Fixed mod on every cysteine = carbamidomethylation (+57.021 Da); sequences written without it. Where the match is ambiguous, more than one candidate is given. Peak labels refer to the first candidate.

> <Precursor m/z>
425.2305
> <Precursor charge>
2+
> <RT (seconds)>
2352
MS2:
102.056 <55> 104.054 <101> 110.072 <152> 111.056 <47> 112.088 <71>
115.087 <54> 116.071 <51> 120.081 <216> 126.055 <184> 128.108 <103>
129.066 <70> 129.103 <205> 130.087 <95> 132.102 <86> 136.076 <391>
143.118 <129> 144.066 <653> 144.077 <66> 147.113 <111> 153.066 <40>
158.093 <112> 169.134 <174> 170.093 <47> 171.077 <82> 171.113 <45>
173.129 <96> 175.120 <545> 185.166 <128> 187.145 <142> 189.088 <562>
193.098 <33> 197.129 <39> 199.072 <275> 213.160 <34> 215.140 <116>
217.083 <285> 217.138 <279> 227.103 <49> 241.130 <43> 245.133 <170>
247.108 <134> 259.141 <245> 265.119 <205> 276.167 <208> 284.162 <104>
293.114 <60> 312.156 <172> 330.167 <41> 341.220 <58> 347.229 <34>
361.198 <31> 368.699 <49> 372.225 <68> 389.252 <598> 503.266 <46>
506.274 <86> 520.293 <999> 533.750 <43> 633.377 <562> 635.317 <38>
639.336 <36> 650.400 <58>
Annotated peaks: y1 = 175.12; y2 = 276.17; y3 = 389.25; y4 = 520.29; y5 = 633.38; b2 = 217.08; b3 = 330.17; y1-NH3 = 158.09; y2-NH3 = 259.14; y3-NH3 = 372.23; y4-NH3 = 503.27; b2-H2O = 199.07; b3-H2O = 312.16; a2 = 189.09; internal TL-CO = 187.15; internal TL-H2O = 197.13; internal TL = 215.14; internal LM-CO = 217.14; internal LM = 245.13; imm(M) = 104.05; imm(R-NH3) = 112.09
Call: DTLMITR (prob. 99%)
Modifications: none
Formula: C35H64N10O12S
Precursor error: +4.5 ppm
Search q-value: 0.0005
Neutral mass: 848.446 Da
Order not shown by the fragments: D1-T2

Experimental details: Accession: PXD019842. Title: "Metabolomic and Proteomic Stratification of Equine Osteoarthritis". The biological source of the sample is Equus caballus. Conditions of this sample: material: synovial fluid; extract: ProteoMiner depleted. The proteins underwent trypsin digestion. The mass spectrometer used for acquisition was Q Exactive.